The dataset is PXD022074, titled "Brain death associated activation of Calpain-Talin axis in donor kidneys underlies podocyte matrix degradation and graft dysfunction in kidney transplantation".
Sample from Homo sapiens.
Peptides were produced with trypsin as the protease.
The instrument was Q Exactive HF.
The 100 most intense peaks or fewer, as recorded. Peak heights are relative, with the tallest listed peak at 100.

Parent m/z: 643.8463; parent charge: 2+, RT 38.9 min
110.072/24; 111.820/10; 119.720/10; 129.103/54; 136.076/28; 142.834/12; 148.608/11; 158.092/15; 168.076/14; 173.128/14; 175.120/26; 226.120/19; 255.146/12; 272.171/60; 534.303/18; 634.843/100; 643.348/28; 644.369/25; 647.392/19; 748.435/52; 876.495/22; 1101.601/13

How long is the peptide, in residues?
Peptide length = 11 residues.

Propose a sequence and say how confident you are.
1. QGPQQTLYVPR: confident

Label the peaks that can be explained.
p-18^2+ at 634.84 | y2 at 272.17 | y6 at 748.44 | imm Y at 136.08 | y1 at 175.12 | y7 at 876.50 | y5 at 647.39 | int PQ at 226.12 | y4 at 534.30 | a2 at 158.09 | b2-18 at 168.08 | y9 at 1101.60 | a3 at 255.15

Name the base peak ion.
That's p-18^2+ at m/z 634.843, in other words the whole peptide after loss of water.

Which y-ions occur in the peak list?
y1, y2, y4, y5, y6, y7 and y9.